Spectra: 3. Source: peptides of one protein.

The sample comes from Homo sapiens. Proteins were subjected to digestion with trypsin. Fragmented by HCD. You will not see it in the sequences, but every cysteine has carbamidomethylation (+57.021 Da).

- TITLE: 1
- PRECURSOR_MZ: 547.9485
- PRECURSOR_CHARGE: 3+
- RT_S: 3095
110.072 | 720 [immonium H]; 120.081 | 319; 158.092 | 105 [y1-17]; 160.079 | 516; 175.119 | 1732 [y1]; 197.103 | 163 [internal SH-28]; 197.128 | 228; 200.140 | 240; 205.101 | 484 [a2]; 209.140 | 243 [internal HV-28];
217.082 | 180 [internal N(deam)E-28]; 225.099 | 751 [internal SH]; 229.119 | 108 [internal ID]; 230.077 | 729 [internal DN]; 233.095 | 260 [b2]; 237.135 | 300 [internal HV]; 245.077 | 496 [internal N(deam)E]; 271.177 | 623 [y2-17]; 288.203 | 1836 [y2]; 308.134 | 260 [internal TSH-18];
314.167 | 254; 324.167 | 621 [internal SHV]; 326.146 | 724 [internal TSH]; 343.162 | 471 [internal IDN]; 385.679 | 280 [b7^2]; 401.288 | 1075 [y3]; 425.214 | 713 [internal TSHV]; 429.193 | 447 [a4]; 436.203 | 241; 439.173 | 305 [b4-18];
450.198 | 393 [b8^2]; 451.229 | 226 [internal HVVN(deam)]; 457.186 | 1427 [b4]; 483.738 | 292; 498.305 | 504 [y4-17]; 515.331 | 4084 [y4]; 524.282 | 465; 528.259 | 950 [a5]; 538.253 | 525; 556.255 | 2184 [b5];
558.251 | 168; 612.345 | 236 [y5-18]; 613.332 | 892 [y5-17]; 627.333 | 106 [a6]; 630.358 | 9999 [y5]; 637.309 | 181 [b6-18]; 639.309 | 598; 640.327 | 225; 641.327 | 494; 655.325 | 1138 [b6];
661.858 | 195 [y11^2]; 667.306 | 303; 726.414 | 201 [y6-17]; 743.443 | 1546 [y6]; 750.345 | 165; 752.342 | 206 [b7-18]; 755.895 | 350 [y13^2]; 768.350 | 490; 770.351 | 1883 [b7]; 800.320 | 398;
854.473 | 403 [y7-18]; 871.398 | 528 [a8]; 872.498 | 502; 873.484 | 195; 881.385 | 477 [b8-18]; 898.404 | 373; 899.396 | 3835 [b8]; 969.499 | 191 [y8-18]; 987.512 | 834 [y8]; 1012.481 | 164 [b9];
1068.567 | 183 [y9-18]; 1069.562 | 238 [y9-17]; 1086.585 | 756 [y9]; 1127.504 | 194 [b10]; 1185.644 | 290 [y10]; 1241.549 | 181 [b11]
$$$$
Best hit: MTSHVVN(deam)EIDNILR
Confidence: 0.99

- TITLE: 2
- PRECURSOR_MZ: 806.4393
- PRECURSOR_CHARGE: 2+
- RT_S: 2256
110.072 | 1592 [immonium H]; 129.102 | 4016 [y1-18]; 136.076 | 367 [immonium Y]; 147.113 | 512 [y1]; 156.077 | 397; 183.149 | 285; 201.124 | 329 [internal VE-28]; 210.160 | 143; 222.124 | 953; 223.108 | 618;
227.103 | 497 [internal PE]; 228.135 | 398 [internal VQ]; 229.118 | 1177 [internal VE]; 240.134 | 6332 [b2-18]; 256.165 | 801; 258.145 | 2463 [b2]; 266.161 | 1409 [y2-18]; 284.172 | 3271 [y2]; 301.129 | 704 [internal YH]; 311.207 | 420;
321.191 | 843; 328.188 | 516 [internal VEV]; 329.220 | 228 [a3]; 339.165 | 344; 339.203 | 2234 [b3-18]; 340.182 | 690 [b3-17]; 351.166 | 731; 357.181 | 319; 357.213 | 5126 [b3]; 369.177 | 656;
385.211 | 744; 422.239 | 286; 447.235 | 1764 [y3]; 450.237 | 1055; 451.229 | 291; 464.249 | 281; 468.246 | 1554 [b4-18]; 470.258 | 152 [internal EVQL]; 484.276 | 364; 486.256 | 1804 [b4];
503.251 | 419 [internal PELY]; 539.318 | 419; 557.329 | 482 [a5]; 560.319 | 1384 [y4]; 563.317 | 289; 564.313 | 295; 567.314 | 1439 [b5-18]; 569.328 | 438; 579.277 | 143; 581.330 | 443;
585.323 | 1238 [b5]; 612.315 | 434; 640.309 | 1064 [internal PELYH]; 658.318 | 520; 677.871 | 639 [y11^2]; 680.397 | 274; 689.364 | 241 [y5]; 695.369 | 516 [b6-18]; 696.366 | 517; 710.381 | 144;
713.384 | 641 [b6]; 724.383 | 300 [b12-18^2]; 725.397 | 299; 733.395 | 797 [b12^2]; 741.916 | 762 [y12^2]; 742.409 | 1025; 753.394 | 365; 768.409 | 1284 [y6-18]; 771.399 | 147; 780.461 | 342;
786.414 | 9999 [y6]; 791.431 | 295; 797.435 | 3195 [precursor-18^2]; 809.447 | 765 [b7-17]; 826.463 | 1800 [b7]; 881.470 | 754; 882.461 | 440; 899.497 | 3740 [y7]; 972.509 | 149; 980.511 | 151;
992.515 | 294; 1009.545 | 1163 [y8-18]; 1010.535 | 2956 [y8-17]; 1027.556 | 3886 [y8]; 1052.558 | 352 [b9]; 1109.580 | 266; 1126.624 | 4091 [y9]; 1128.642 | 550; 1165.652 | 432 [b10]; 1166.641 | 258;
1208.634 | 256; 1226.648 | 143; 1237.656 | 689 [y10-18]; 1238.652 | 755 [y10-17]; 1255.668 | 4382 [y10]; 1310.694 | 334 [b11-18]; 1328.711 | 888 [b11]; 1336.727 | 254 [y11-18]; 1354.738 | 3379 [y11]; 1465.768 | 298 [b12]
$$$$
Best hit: EKVEVQLPELYHK
Confidence: 0.99

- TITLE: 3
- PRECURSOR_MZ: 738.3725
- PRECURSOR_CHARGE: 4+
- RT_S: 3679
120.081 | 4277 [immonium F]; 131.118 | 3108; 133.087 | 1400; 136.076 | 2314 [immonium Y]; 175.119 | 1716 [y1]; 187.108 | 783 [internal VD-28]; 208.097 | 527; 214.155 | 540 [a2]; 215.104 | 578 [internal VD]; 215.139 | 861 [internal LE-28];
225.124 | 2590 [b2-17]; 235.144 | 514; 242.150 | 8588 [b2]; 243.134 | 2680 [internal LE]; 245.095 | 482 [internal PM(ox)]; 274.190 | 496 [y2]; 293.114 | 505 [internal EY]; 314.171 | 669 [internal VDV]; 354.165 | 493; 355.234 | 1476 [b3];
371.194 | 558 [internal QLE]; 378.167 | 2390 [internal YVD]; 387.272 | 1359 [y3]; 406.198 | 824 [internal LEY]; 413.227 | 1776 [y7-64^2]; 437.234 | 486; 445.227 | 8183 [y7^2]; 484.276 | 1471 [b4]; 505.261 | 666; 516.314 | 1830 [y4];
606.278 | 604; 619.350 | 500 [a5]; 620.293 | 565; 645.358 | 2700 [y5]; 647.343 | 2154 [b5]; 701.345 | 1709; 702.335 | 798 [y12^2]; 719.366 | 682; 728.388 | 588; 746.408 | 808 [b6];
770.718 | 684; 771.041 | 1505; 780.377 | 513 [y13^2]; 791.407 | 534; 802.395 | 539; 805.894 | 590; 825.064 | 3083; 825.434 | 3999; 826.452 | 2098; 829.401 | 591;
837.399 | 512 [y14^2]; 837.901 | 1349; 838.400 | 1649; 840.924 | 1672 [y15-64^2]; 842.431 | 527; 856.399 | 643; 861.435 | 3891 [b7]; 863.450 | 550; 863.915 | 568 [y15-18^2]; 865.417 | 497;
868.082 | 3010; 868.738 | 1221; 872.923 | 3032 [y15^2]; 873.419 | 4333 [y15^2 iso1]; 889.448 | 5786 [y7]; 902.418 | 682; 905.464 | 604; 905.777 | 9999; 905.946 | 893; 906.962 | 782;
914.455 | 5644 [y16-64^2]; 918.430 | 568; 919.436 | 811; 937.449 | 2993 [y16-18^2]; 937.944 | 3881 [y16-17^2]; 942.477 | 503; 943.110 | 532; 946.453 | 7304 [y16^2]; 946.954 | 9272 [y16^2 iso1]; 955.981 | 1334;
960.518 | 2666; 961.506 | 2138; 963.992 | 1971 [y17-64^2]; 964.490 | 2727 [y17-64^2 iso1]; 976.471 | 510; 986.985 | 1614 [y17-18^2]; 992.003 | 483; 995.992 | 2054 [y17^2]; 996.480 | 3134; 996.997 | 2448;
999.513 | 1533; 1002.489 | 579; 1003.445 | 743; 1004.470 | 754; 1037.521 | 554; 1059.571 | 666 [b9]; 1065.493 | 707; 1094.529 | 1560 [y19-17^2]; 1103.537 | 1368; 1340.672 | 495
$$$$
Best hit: LQLEYVDVVFANRPDSNTPM(ox)EEIVR
Confidence: 0.99

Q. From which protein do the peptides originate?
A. Voltage-gated potassium channel subunit beta-1 (KCNAB1, Q14722).

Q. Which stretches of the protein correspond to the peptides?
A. LQLEYVDVVFANRPDSNTPMEEIVR (199-223), EKVEVQLPELYHK (275-287), MTSHVVNEIDNILR (395-408).

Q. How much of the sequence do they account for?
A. That is 52 of 419 residues, so 12%.